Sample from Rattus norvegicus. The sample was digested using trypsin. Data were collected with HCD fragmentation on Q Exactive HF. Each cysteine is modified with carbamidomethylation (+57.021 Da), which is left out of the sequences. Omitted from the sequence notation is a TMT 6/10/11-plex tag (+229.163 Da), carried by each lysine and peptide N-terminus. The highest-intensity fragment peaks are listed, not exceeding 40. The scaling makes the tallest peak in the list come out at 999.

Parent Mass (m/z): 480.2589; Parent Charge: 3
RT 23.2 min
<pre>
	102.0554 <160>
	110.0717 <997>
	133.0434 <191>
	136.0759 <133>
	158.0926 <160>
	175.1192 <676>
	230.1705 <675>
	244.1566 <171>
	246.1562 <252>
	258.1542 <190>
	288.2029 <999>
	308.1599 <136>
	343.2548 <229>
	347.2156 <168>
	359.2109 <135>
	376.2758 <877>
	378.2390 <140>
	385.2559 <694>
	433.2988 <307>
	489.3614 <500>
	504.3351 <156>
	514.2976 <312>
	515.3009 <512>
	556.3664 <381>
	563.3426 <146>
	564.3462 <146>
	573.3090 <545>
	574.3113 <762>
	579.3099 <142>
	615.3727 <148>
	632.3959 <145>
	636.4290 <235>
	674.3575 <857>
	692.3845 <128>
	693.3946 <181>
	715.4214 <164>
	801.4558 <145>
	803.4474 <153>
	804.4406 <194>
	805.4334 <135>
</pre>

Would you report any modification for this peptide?
Yes, oxidation on M1.

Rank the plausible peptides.
M(+15.99)EHCFLK, probability 95%

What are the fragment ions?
{"imm. H": 110.0717, "y1": 376.2758, "intact tag": 230.1705, "y2": 489.3614, "y3": 636.4290, "imm. C(cam)": 133.0434, "imm. E": 102.0554, "b3-CH4SO": 579.3099}